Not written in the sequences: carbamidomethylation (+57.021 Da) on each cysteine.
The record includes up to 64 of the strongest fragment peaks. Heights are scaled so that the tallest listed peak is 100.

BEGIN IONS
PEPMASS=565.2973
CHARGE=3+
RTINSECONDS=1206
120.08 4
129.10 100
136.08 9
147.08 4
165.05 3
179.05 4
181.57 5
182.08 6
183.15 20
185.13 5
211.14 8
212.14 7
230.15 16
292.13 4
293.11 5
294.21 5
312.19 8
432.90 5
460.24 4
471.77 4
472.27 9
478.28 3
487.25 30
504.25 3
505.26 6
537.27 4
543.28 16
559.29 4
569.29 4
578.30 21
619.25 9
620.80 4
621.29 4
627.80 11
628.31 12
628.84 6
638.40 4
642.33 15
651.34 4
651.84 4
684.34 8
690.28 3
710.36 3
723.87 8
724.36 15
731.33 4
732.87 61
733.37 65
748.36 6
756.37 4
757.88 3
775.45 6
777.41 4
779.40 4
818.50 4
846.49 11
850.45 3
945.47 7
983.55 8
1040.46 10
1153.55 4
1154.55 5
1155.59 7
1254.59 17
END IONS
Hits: {"TKPITIGRHAHGDQY": 0.99}
Mods: none
Molecular formula: C74H116N24O22
Theoretical neutral mass: 1692.8696 Da
Precursor mass error: +0.3 ppm
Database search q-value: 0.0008
Source protein: Isocitrate dehydrogenase [NADP], mitochondrial (IDH2, P48735)
Location: 165-179
Species: Homo sapiens
Identified fragments:
m/z 182.08: y1
m/z 619.25: y5
m/z 690.28: y6
m/z 1040.46: y9
m/z 1153.55: y10
m/z 1254.59: y11
m/z 627.80: y11^2
m/z 684.34: y12^2
m/z 732.87: y13^2
m/z 230.15: b2
m/z 292.13: y2-H2O
m/z 293.11: y2-NH3
m/z 723.87: y13-H2O^2
m/z 724.36: y13-NH3^2
m/z 212.14: b2-H2O
m/z 559.29: precursor-H2O^3
m/z 312.19: internal PIT
m/z 638.40: internal PITIGR
m/z 136.08: Y immonium
m/z 733.37: y13^2+i
m/z 1154.55: y10+i

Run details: Species of origin: Homo sapiens. The digesting enzyme was chymotrypsin. Instrument: Orbitrap Eclipse, HCD.